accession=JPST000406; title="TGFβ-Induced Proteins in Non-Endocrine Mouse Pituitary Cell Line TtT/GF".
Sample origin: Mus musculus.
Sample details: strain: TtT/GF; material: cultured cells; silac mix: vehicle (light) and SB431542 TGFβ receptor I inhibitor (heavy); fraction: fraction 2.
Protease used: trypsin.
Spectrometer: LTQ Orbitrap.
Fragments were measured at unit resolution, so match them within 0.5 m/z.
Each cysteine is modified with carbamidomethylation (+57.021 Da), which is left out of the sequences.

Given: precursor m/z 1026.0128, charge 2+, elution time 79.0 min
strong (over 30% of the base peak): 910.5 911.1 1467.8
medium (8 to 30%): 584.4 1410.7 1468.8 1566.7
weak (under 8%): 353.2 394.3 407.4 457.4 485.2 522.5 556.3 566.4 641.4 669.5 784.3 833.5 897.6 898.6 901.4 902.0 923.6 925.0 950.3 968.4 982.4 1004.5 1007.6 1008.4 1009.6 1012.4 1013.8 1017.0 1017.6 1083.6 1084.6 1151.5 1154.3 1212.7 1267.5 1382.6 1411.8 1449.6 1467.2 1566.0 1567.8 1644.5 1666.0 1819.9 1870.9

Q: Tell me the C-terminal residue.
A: It is arginine (R).

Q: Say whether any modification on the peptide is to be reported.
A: Yes. Present: a heavy SILAC label on R19.

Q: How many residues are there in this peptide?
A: Residues: 19.

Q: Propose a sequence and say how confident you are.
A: CAPGVVGPTEADIDFDIIR(+6.02) (confident)

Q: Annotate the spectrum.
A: {"910.5": "y(17)++", "1467.8": "y(13)", "1566.7": "y(14)", "1410.7": "y(12)", "1468.8": "y(13) isotope", "584.4": "b(6)", "784.3": "y(6)", "1567.8": "y(14) isotope", "485.2": "b(5)", "1083.6": "y(9)", "669.5": "y(5)", "1012.4": "y(8)", "1819.9": "y(17)", "897.6": "y(7)", "1017.0": "p-H2O++", "1411.8": "y(12) isotope", "968.4": "b(10)", "1267.5": "b(13)", "641.4": "b(7)", "1382.6": "b(14)", "1870.9": "b(18)", "898.6": "y(7) isotope", "1084.6": "y(9) isotope"}

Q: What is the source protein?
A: Filamin-A (Flna, Q8BTM8), residues 810 to 828.